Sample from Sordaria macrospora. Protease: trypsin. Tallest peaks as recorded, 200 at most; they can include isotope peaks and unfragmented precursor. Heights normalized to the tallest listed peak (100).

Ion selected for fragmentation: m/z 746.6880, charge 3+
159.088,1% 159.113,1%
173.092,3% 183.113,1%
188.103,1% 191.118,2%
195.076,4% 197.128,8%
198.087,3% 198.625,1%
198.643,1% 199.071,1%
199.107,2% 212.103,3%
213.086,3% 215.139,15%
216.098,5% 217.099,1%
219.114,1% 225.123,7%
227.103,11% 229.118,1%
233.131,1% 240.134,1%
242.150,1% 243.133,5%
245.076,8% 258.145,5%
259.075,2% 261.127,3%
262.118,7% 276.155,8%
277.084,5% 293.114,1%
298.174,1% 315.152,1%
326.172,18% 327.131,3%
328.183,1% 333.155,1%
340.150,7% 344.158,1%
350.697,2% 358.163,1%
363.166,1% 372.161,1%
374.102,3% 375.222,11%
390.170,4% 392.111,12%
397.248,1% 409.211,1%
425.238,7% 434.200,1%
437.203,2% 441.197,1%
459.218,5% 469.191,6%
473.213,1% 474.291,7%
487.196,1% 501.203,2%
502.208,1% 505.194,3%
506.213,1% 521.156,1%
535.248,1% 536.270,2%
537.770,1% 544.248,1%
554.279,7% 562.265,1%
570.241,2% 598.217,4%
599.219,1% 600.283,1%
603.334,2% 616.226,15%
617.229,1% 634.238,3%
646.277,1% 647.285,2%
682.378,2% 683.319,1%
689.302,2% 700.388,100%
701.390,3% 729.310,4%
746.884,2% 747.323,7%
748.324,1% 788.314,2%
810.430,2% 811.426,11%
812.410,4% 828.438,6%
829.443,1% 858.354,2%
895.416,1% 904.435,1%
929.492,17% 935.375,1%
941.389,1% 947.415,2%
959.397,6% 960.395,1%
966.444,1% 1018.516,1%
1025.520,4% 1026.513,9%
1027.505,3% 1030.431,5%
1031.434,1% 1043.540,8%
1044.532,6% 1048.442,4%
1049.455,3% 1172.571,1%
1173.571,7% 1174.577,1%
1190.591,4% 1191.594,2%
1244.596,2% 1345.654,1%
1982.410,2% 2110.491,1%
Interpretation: ELDEM(+15.99)LETAFNTQPEVVEK, 99%
Mods: oxidation on M5 | Molecular formula: C96H152N22O37S | Mass error: +0.5 ppm | Explained intensity: 80% | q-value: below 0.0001 | From protein: Conserved oligomeric Golgi complex subunit 3 (SMACR_03707, A0A8S9A035)
Ions assigned:
173.092	int(TA)
188.103	int(NT-CO)
191.118	int(AF-CO)
198.087	int(NT-H2O)
199.107	int(PE-CO)
215.139	a_2
216.098	int(NT)
217.099	int(NT) isotope
219.114	int(AF)
225.123	b_2-H2O
227.103	int(PE)
229.118	int(LD)
233.131	int(M(+15.99)L-CO)
243.133	b_2
245.076	int(DE)
258.145	y_2-H2O
259.075	int(EM(+15.99)-H2O)
261.127	int(M(+15.99)L)
262.118	int(FN)
276.155	y_2
277.084	int(EM(+15.99))
326.172	int(PEV)
333.155	int(AFN)
340.150	b_3-H2O
344.158	int(NTQ)
350.697	y_6++
358.163	b_3
363.166	int(FNT)
374.102	int(DEM(+15.99)-H2O)
375.222	y_3
390.170	int(EM(+15.99)L)
392.111	int(DEM(+15.99))
425.238	int(PEVV)
434.200	int(TAFN)
469.191	b_4-H2O
474.291	y_4
487.196	b_4
505.194	int(LDEM(+15.99))
554.279	int(PEVVE)
570.241	b_5-CH4SO
603.334	y_5
616.226	b_5-H2O
617.229	b_5-H2O isotope
634.238	b_5
682.378	y_6-H2O
683.319	b_6-CH4SO
700.388	y_6
701.390	y_6 isotope
729.310	b_6-H2O
810.430	y_7-H2O
811.426	y_7-NH3
828.438	y_7
829.443	y_7 isotope
858.354	b_7-H2O
929.492	y_8
959.397	b_8-H2O
960.395	b_8-H2O isotope
1025.520	y_9-H2O
1026.513	y_9-NH3
1030.431	b_9-H2O
1031.434	b_9-H2O isotope
1043.540	y_9
1048.442	b_9
1049.455	b_9 isotope
1173.571	y_10-NH3
1174.577	y_10-NH3 isotope
1190.591	y_10
1191.594	y_10 isotope
1345.654	y_12-NH3